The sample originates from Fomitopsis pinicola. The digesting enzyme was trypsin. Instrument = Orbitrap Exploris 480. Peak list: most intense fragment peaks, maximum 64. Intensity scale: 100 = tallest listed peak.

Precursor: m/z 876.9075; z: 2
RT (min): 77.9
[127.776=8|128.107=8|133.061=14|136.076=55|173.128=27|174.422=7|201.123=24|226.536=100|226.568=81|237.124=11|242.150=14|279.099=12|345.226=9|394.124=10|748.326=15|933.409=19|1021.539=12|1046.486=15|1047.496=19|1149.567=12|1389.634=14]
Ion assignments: y1 = 133.061 | imm(Y) = 136.076 | a2 = 173.128 | b2 = 201.123 | y2-NH3 = 279.099 | y3-NH3 = 394.124 | y6 = 748.326 | y8 = 933.409 | y9 = 1046.486 | y9 13C = 1047.496 | y12 = 1389.634
Suggested sequence: VTYDDLLNAHISDYN (confidence 90%)
Modified residues: none
Elemental formula: C77H113N19O28
Calculated mass: 1751.8002 Da
Mass error: +0.1 ppm
Share of listed intensity explained: 46%
Bonds covered: 6 of 14
Observed mass: 1751.800 Da